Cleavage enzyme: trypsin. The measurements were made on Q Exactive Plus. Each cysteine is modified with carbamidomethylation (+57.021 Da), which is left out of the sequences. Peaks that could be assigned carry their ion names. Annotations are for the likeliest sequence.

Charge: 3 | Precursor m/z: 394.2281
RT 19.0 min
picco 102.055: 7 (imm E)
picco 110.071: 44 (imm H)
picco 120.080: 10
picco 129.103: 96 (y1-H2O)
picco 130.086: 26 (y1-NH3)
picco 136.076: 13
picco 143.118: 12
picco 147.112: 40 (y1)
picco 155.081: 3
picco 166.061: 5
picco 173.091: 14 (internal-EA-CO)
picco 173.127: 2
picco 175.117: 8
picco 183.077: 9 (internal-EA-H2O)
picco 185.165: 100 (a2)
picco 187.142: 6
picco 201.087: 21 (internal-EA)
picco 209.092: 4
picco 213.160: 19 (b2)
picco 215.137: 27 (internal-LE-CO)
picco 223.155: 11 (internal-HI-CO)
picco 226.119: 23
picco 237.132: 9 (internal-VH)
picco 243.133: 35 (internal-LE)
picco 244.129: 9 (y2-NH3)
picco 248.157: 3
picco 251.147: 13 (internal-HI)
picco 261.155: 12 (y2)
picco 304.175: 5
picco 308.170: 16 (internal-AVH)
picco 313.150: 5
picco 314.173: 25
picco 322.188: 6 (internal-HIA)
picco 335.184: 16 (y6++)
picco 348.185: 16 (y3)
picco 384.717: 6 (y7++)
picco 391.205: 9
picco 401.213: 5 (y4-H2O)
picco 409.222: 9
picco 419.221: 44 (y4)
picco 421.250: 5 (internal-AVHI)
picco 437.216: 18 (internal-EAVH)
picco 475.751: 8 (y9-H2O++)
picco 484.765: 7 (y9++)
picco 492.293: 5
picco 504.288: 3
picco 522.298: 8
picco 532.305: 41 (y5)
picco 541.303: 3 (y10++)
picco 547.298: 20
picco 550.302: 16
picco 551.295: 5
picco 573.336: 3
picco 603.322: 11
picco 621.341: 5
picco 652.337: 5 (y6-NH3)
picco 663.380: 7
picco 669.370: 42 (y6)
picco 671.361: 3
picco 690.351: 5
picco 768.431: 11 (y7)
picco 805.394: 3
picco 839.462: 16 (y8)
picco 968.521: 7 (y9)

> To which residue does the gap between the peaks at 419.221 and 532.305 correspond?
Between the peaks lies a gap of 113.084, matching leucine or isoleucine (L/I), for which the residue mass is 113.084.

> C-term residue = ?
K (lysine).

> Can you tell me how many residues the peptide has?
Number of residues: 11.

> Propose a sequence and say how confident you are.
VLEAVHIASNK
P(correct): 99%

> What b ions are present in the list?
b2.